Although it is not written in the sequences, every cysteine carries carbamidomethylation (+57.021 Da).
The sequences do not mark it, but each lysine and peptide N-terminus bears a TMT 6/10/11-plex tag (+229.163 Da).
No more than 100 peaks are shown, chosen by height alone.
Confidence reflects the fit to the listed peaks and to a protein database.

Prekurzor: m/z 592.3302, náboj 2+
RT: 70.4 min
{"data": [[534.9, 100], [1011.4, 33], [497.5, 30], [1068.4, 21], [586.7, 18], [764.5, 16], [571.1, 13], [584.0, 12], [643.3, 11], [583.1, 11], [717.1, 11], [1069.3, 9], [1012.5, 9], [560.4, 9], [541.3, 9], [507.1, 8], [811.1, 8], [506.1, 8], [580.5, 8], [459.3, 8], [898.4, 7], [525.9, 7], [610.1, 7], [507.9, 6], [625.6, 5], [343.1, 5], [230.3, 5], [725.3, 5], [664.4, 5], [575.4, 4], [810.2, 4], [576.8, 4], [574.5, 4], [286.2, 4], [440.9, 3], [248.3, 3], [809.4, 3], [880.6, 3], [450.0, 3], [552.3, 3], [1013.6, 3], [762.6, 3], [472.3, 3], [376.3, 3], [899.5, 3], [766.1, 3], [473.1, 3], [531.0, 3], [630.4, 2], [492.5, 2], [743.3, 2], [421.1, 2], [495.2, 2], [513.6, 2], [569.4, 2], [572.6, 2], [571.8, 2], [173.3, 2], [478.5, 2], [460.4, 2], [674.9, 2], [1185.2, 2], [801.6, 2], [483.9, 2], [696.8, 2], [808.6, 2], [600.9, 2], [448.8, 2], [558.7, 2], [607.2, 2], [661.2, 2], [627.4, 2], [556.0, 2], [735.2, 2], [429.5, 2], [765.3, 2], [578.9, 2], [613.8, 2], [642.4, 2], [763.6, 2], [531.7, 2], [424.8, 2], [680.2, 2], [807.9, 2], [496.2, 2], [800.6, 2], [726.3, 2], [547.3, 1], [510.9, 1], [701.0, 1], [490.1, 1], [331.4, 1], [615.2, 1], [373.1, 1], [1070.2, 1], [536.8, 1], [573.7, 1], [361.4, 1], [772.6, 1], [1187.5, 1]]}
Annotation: 286.2 [y3], 541.3 [y6], 725.3 [y8], 459.3 [b3], 643.3 [b5], 898.4 [b8], 1011.4 [b9], 1068.4 [b10], 583.1 [prec-18^2+], 460.4 [b3 isotope], 726.3 [y8 isotope], 899.5 [b8 isotope], 1012.5 [b9 isotope], 1069.3 [b10 isotope]
ID: TGAPSPASLGP
Estimated confidence: confident
Close rivals: -
Modified residues: only the fixed ones
Calculated mass: 1182.6447 Da
Mass error: +0.9 ppm
Matched intensity: 24%
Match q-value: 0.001
Precursor neutral mass: 1182.646 Da
Residues the ladder does not order: T1-A3, P4-S5, P6-S8

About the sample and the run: The study's record names Homo sapiens and Mus musculus. Conditions of this sample: material: hippocampus; tmt channels: Ubqln2 knockout and wild type littermates mixed; method: TMT10-plex SPS-MS3, Orbitrap Fusion; fraction: 12. Proteins were subjected to digestion with trypsin. Which fragmentation method? CID. Expect fragment mass errors of up to 0.5 m/z.